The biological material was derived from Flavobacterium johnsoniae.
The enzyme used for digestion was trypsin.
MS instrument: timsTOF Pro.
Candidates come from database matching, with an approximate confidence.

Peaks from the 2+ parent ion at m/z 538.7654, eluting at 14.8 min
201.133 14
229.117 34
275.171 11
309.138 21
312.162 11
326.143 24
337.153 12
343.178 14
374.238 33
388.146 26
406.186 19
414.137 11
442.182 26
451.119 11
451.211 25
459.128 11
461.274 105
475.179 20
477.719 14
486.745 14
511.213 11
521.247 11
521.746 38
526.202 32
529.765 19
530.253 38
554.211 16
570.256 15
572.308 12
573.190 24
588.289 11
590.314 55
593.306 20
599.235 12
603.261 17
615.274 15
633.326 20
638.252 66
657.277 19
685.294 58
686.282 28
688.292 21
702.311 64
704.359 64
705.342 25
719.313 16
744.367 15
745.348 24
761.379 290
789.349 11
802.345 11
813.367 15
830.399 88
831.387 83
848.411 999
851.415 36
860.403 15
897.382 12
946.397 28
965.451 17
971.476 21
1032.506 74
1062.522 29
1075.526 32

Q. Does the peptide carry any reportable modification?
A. No, nothing to report.

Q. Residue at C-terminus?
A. K, lysine.

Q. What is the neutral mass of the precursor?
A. Take the m/z, subtract 1.00728, multiply what remains by 2, and you get 1075.516 Da.

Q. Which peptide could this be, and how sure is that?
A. DISGNESNLK
Certainty: 0.99

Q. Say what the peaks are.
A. 229.117 [b2] | 374.238 [y3] | 388.146 [internal SGNE] | 461.274 [y4] | 529.765 [p-H2O++] | 530.253 [p-NH3++] | 572.308 [y5-H2O] | 590.314 [y5] | 599.235 [b6-NH3] | 704.359 [y6] | 761.379 [y7] | 830.399 [y8-H2O] | 831.387 [y8-NH3] | 848.411 [y8]

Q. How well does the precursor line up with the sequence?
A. The error is +1.6 ppm relative to the theoretical m/z of 538.7646.

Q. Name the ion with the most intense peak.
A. m/z 848.411, ion y8, the last 8 residues (SGNESNLK), charge 1+.